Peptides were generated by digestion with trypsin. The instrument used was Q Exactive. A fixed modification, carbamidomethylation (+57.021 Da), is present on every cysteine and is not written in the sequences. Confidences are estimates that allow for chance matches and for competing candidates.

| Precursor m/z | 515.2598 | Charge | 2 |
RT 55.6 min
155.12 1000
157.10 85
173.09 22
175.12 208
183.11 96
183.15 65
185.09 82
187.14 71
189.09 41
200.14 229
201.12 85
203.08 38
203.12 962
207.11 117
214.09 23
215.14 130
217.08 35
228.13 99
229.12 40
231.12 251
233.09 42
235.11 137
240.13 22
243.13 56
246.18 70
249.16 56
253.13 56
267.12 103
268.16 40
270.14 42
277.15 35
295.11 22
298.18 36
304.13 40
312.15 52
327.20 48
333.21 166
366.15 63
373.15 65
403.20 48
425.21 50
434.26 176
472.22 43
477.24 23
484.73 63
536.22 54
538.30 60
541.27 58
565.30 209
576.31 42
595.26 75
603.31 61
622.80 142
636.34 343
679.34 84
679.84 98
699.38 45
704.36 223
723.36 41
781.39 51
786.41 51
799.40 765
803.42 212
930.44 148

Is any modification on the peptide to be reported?
No, nothing to report.

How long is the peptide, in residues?
Number of residues: 9.

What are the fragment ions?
{"y(2)": 246.18, "y(3)": 333.21, "y(4)": 434.26, "y(5)": 565.30, "y(6)": 636.34, "y(7)": 799.40, "y(8)": 930.44, "b(2)": 231.12, "y(7)-H2O": 781.39, "a(2)": 203.12, "int. AMT": 304.13, "int. MYA": 366.15}

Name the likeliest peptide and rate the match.
VMYAMTSVK
P(correct): 0.99

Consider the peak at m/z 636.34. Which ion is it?
m/z 636.34 is assigned as y(6), that is, the last 6 residues (AMTSVK), charge 1+.